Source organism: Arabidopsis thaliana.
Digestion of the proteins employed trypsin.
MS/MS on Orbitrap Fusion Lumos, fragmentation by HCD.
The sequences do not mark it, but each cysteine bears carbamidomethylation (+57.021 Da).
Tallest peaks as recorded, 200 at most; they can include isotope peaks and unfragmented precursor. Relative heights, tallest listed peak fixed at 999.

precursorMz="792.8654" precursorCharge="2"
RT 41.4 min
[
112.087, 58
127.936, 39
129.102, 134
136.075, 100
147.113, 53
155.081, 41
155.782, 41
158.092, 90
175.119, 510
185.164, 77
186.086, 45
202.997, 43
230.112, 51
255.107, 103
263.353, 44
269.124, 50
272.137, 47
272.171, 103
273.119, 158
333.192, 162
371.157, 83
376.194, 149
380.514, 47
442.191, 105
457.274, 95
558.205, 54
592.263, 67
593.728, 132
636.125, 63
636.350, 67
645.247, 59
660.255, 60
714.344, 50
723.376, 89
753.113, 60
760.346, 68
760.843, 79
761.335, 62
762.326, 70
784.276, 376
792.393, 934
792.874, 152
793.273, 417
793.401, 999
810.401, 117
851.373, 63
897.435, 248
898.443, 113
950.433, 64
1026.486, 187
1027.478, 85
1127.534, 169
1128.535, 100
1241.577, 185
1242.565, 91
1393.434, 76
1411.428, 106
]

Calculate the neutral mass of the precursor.
A neutral mass of 1583.716 Da follows from (m/z − 1.00728) × 2.

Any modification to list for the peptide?
Modifications to report: none.

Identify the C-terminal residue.
R, that is, arginine.

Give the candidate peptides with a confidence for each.
ASNANTESSSFISNR (confidence 99%)

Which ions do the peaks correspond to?
112.09 imm(R-NH3), 158.09 y1-NH3, 175.12 y1, 186.09 NA internal, 255.11 b3-H2O, 272.14 y2-NH3, 273.12 b3, 376.19 y3, 636.35 y5, 723.38 y6, 810.40 y7, 897.44 y8, 898.44 y8 isotope, 1026.49 y9, 1127.53 y10, 1128.54 y10 isotope, 1241.58 y11

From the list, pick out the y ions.
y1, y3, y5, y6, y7, y8, y9, y10 and y11.